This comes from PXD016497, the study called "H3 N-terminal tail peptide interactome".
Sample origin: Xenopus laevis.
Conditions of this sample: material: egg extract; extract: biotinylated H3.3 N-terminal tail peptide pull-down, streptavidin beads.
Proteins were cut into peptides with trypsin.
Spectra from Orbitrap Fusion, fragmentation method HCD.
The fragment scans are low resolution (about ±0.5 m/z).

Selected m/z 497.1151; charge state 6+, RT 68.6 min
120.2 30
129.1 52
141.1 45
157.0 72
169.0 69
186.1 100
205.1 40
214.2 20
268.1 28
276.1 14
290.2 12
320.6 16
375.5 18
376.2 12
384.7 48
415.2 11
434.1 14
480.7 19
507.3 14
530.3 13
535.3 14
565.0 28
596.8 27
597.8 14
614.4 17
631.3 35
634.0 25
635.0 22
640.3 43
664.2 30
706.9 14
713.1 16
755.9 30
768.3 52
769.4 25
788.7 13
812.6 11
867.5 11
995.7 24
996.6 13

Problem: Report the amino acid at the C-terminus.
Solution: Lysine (K)

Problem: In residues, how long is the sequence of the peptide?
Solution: 26 residues long.

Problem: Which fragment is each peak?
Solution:
y4: 530.3
y5 +T: 631.3
y6 +H: 768.3
y6 2+: 384.7
y7 +V: 867.5
y16 3+: 640.3
y17 2+ +A: 995.7
y17 3+: 664.2
y18 3+ +K: 706.9
y19 3+ +F: 755.9
y21 3+ +AV: 812.6
b2 +NV: 214.2
y1-H2O: 129.1
a2: 186.1
immonium F: 120.2
y6 isotope: 769.4

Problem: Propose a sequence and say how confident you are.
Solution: NVTMPAVFKAPIRPDIVNFVHTNLRK [confident, 99%]

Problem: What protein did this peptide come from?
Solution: Large ribosomal subunit protein uL4B (rpl4-b, P02385), residues 25 to 50.

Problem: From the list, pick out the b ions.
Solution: b2.

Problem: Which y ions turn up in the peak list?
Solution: y4, y5, y6, y7, y16, y17, y18, y19 and y21.

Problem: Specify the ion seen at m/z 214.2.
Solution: The ion observed at m/z 214.2 is b2. It represents the first 2 residues (NV), charge 1+.